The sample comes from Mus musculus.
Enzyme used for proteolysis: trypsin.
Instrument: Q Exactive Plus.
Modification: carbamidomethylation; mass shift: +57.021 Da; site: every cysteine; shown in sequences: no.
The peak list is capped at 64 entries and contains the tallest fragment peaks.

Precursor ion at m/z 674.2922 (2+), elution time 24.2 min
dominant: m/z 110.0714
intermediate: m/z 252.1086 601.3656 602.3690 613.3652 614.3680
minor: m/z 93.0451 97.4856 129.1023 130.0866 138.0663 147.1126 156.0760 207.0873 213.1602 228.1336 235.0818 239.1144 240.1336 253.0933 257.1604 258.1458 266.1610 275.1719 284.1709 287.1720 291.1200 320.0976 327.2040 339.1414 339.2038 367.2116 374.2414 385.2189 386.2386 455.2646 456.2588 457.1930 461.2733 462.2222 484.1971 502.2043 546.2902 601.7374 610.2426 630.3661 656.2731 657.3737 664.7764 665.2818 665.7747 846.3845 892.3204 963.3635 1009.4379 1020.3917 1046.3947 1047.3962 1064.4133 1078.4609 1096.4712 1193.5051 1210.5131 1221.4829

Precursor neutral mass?
Evaluating 2 × (m/z − 1.00728) gives 1346.570 Da.

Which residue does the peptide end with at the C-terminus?
K (lysine).

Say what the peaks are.
| m/z | ion |
|---|---|
| 147.1126 | y1 |
| 284.1709 | y2 |
| 385.2189 | y3 |
| 456.2588 | y4 |
| 846.3845 | y7 |
| 1009.4379 | y8 |
| 1096.4712 | y9 |
| 1210.5131 | y10 |
| 252.1086 | b2 |
| 339.1414 | b3 |
| 502.2043 | b4 |
| 892.3204 | b7 |
| 963.3635 | b8 |
| 1064.4133 | b9 |
| 129.1023 | y1-H2O |
| 130.0866 | y1-NH3 |
| 266.1610 | y2-H2O |
| 367.2116 | y3-H2O |
| 1078.4609 | y9-H2O |
| 235.0818 | b2-NH3 |
| 484.1971 | b4-H2O |
| 1046.3947 | b9-H2O |
| 665.2818 | parent-H2O²⁺ |
| 665.7747 | parent-NH3²⁺ |
| 239.1144 | internal TH |
| 110.0714 | imm. H |
| 1047.3962 | b9-H2O M+1 |

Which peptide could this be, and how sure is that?
HNSYTCEATHK (99%)

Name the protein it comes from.
Immunoglobulin kappa constant (Igkc, P01837), residues 82 to 92 (shared; other genes: 13).

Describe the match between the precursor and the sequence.
Referenced to the computed m/z of 674.2910, the error is +1.9 ppm.

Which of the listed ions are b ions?
b2, b3, b4, b7, b8 and b9.

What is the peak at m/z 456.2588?
At m/z 456.2588: y4, corresponding to the last 4 residues (ATHK), charge 1+.